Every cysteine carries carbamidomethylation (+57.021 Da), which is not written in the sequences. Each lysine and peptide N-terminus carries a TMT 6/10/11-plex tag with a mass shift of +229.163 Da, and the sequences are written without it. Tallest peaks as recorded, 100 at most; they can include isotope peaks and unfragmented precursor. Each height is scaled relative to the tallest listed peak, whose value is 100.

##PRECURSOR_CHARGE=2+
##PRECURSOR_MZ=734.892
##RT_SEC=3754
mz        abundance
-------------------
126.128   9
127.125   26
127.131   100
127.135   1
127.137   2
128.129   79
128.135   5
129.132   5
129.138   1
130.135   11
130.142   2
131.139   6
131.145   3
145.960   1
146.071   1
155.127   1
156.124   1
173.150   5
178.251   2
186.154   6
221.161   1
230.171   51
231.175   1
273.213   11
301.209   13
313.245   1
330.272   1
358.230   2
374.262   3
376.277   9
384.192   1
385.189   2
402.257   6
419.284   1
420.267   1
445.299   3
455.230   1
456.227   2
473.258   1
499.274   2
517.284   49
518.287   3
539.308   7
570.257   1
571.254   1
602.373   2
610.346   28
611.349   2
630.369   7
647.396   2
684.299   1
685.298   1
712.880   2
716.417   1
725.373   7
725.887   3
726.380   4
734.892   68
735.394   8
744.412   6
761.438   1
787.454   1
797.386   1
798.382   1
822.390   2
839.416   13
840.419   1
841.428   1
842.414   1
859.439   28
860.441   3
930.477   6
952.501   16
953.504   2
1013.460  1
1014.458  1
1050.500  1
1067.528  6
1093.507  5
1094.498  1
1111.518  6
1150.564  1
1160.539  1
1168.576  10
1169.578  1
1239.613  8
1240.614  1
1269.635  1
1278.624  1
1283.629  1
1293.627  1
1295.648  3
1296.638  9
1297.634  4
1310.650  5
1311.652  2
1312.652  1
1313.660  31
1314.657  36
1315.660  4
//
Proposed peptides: {"ATDINDAM(diox)K": 0.90}
Theoretical neutral mass: 1467.7645 Da
Cleavages seen: 8 of 8
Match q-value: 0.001
Source protein: Malate dehydrogenase (Oxaloacetate-decarboxylating) (NADP(+)) (Dhaf_3085, B8G047)
Location: 340-348
Organism: Desulfitobacterium hafniense
Residues whose order the peaks leave open: none
Peak assignments: y1+ 376.277, y2+ 539.308, y3+ 610.346, y4+ 725.373, y5+ 839.416, y6+ 952.501, y7+ 1067.528, y8+ 1168.576, b1+ 301.209, b2+ 402.257, b3+ 517.284, b4+ 630.369, b5+ 744.412, b6+ 859.439, b7+ 930.477, b8+ 1093.507, y5-NH3+ 822.390, y7-NH3+ 1050.500, y8-H2O+ 1150.564, b3-H2O+ 499.274, b6-NH3+ 842.414, a1+ 273.213, a2+ 374.262, a4+ 602.373, a5+ 716.417, parent-H2O++ 725.887, parent++ 734.892, intact tag 230.171, reporter ion 126.128, reporter ion 127.125, reporter ion 127.131, reporter ion 127.135, reporter ion 127.137, reporter ion 128.129, reporter ion 128.135, reporter ion 129.132, reporter ion 129.138, reporter ion 130.135, reporter ion 130.142, reporter ion 131.139, reporter ion 131.145, intact tag 13C 231.175, b3+ 13C 518.287, y3+ 13C 611.349, y4+ 13C 726.380, parent++ 13C 735.394, y5+ 13C 840.419, y5+ 13C2 841.428, b6+ 13C 860.441, y6+ 13C 953.504, y8+ 13C 1169.578

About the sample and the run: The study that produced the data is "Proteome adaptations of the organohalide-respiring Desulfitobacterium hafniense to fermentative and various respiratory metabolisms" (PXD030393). The sample analysed here came from Desulfitobacterium hafniense DCB-2. Experimental condition: strain: DCB-2; material: cells; extract: OFF-Gel peptide fraction; fraction: 01. The peptides result from digestion with trypsin. How were the spectra acquired? On Orbitrap Fusion Lumos, using HCD.